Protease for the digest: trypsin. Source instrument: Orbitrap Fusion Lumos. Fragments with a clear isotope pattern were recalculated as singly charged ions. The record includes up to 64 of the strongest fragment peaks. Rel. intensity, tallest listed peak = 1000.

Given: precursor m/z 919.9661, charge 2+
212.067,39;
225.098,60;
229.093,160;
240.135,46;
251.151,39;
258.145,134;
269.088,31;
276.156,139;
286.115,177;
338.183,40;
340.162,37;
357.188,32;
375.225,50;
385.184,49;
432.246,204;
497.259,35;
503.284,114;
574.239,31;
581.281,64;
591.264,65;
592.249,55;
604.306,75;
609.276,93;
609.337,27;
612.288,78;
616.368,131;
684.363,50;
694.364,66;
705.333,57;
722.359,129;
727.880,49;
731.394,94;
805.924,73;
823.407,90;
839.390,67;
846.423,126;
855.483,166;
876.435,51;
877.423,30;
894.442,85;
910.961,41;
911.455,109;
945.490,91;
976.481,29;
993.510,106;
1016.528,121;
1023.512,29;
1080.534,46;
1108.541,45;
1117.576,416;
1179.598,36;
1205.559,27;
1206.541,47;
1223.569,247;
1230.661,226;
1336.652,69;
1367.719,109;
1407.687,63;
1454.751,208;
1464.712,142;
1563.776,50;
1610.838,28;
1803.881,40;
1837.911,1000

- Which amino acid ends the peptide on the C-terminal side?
  Residue: lysine (K).

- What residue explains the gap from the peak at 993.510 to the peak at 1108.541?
  The difference is 115.031, which corresponds to aspartate (D), residue mass 115.027.

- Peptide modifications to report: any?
  No, none to report.

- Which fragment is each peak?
  276.156 is y2, 375.225 is y3, 432.246 is y4, 503.284 is y5, 616.368 is y6, 731.394 is y7, 846.423 is y8, 945.490 is y9, 1016.528 is y10, 1117.576 is y11, 1230.661 is y12, 1367.719 is y13, 684.363 is y13^2, 1454.751 is y14, 727.880 is y14^2, 1610.838 is y16, 805.924 is y16^2, 229.093 is b2, 286.115 is b3, 385.184 is b4, 609.276 is b6, 722.359 is b7, 823.407 is b8, 894.442 is b9, 993.510 is b10, 497.259 is b10^2, 1108.541 is b11, 1223.569 is b12, 612.288 is b12^2, 1336.652 is b13, 1407.687 is b14, 1464.712 is b15, 1563.776 is b16, 258.145 is y2-18, 212.067 is b2-17, 269.088 is b3-17, 591.264 is b6-18, 592.249 is b6-17, 705.333 is b7-17, 876.435 is b9-18, 877.423 is b9-17, 976.481 is b10-17, 1205.559 is b12-18, 1206.541 is b12-17, 357.188 is a4, 581.281 is a6, 694.364 is a7, 910.961 is p-18^2, 911.455 is p-17^2, 225.098 is int(SH), 251.151 is int(HL), 338.183 is int(SHL)

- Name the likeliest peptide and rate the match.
  - NNGVSHLTAVDDLAGVEK - 99%

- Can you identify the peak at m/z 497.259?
  m/z 497.259 is assigned as b10^2, that is, the first 10 residues (NNGVSHLTAV), charge 2+.

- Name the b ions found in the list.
  b2, b3, b4, b6, b7, b8, b9, b10, b11, b12, b13, b14, b15 and b16.

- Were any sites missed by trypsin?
  None.

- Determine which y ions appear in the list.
  y2, y3, y4, y5, y6, y7, y8, y9, y10, y11, y12, y13, y14 and y16.